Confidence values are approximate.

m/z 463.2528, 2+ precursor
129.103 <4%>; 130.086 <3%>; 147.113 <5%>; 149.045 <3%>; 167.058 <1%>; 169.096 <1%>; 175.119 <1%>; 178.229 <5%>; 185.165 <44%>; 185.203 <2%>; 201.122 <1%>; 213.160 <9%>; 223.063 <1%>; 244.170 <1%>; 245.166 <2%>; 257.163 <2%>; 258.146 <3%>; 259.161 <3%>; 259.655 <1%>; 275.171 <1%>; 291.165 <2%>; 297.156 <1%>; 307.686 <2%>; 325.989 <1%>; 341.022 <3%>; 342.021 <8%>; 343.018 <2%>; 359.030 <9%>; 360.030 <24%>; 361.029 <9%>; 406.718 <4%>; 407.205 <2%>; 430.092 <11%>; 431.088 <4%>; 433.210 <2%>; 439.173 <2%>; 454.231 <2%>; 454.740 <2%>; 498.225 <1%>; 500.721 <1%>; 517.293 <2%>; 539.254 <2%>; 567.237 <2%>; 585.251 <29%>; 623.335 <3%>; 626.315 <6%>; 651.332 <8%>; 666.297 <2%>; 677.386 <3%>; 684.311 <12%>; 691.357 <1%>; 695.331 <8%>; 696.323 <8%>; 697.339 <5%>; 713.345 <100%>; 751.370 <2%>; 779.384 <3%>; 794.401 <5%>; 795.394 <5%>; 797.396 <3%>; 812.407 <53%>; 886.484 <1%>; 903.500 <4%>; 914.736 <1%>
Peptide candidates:
1. IVSSIEQK with a sodium ion in place of a proton (+21.982 Da) (unlocalised) 90%
Observed mass: 924.491 Da
Matched peaks:
* 147.11 = y1 +K
* 275.17 = y2 +Q
* 626.32 = y5 +SIE[+21.9819]
* 713.35 = y6 +S
* 812.41 = y7 +V
* 213.16 = b2 +IV
* 651.33 = b6
* 779.38 = b7 +Q
* 129.10 = y1-H2O
* 130.09 = y1-NH3
* 257.16 = y2-H2O
* 258.15 = y2-NH3
* 695.33 = y6-H2O
* 696.32 = y6-NH3
* 794.40 = y7-H2O
* 795.39 = y7-NH3
* 185.17 = a2
* 623.34 = a6
* 454.74 = parent-NH3^2+
* 201.12 = internal-SI

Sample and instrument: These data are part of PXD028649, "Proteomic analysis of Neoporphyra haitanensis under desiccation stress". Source species: Pyropia haitanensis. Sample details: material: thalli; treatment: desiccation to 5% relative water content. Enzyme used for proteolysis: trypsin. The mass spectrometer used was Orbitrap Fusion Lumos, with HCD as the fragmentation method.